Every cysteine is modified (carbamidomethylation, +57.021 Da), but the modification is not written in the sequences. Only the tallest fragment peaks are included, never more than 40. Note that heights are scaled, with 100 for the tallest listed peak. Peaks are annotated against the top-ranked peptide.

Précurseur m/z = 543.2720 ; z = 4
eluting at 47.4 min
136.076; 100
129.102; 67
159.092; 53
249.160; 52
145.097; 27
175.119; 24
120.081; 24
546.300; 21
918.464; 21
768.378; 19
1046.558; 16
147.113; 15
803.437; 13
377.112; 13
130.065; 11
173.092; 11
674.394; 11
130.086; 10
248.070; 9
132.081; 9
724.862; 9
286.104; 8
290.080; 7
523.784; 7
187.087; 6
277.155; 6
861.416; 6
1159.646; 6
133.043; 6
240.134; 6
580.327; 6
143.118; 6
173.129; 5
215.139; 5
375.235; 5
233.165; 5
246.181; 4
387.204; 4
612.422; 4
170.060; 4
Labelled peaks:
175.119,y1
375.235,y3
546.300,y5
674.394,y6
803.437,y7
918.464,y8
1046.558,y9
523.784,y9^2
1159.646,y10
580.327,y10^2
724.862,y12^2
768.378,y13^2
861.416,y14^2
277.155,b2
249.160,a2
145.097,int(TA-CO)
173.092,int(TA)
215.139,int(IT)
248.070,int(SC)
290.080,int(CE)
377.112,int(SCE)
133.043,imm(C(cam))
136.076,imm(Y)
159.092,imm(W)
ID: YITAWSCEIKDEKGNTVR (prob. 0.99)
Modifications: only the fixed ones
Chemical formula: C94H148N26O31S
Calculated mass: 2169.0525 Da
Precursor error: +3.0 ppm
Share of listed intensity explained: 71%
Bond coverage: 12 of 17
Neutral mass: 2169.059 Da
Stretches of unproven order: Y1-I2, T3-A4, C7-E8, G14-N15, T16-V17

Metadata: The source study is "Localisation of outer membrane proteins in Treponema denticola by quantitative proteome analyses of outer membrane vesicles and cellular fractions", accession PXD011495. The analysed material came from Treponema denticola ATCC 35405. Sample conditions: strain: ATCC 35405. Digested with trypsin. Instrument for these spectra: Q Exactive.